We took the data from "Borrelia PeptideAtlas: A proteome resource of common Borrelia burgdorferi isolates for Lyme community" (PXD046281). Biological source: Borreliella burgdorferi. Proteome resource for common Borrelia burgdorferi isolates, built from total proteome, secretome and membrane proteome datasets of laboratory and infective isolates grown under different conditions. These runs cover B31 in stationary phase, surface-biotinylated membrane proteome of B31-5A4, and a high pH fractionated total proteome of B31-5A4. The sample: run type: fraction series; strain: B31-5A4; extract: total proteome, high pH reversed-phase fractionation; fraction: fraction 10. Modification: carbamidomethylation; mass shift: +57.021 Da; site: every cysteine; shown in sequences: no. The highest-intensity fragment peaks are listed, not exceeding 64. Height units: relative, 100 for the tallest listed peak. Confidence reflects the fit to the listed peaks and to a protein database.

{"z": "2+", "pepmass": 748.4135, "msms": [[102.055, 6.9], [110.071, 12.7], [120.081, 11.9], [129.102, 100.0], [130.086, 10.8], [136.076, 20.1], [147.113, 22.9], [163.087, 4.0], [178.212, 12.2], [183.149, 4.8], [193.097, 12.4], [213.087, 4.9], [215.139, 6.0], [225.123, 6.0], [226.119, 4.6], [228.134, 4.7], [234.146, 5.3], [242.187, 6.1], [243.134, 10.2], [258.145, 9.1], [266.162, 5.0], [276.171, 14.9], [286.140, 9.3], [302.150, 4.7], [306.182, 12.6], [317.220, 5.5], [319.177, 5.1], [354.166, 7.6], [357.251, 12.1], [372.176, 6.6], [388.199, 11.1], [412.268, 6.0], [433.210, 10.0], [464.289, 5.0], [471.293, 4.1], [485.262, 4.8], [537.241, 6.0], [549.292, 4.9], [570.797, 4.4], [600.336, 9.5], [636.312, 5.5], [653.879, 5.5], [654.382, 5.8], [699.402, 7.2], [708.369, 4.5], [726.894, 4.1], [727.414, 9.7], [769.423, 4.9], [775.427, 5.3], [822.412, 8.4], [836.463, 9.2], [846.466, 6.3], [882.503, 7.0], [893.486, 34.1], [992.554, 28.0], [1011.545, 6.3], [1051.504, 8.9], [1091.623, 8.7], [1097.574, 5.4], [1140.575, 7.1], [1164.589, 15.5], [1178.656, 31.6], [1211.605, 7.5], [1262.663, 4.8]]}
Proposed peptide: [Acetyl]-FKSVVGHVENPLK
Assignment confidence: highly likely
Modified residues: acetylation on the N-terminus | Molecular formula: C69H110N18O19 | Theoretical neutral mass: 1494.8195 Da | Intensity explained: 49% | Bonds covered: 11 of 12 | Observed mass: 1494.812 Da
Fragment ions: 102.06 = Imm-E, 110.07 = Imm-H, 120.08 = Imm-F, 129.10 = y1-H2O, 130.09 = y1-NH3, 147.11 = y1, 242.19 = y2-H2O, 357.25 = y3, 471.29 = y4, 600.34 = y5, 653.88 = y12²⁺, 654.38 = y12²⁺+i, 699.40 = y6, 836.46 = y7, 893.49 = y8, 992.55 = y9, 1091.62 = y10, 1178.66 = y11